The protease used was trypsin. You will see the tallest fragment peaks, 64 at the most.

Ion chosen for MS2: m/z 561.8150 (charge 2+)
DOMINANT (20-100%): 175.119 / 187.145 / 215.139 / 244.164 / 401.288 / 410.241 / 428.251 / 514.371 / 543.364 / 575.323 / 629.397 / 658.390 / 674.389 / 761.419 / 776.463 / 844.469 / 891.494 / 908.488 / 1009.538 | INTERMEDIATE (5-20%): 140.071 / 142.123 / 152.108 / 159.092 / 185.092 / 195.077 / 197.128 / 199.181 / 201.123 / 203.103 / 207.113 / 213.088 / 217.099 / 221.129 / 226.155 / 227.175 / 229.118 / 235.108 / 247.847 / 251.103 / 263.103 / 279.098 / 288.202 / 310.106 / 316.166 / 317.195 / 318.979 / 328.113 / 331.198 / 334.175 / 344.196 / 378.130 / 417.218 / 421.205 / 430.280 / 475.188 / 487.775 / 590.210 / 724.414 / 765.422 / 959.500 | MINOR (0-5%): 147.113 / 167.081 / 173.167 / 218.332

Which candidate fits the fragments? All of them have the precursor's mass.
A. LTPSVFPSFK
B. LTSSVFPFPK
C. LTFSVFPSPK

The answer is C.

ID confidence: confident, 99%
Assignments:
y1 147.113
int. PS-H2O 167.081
int. PS 185.092
a2 187.145
b2-H2O 197.128
int. FS-CO 207.113
b2 215.139
int. FS-H2O 217.099
y2-H2O 226.155
int. FS 235.108
y2 244.164
int. FSV-H2O 316.166
y3 331.198
int. FSV 334.175
b3-H2O 344.196
y4-H2O 410.241
y4 428.251
y5 575.323
y6 674.389
y7 761.419
y8 908.488
y9 1009.538